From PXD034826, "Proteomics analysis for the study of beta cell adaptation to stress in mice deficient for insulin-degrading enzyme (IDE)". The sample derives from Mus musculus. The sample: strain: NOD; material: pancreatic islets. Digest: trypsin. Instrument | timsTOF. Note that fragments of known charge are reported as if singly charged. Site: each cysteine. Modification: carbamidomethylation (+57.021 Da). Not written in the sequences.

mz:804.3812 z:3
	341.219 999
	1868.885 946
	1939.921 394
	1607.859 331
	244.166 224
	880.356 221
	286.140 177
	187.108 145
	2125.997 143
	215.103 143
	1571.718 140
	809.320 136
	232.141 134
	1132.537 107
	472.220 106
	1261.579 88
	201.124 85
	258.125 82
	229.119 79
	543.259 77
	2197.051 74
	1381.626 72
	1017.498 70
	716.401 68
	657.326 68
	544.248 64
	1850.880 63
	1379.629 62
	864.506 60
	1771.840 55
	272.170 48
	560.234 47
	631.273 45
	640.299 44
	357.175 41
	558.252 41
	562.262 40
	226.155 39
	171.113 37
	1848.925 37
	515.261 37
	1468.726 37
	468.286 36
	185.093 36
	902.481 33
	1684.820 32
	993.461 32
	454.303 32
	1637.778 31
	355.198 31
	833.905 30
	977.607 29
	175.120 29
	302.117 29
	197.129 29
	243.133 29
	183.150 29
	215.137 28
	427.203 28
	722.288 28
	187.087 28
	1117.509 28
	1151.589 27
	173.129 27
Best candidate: unassigned
Precursor neutral mass: 2410.122 Da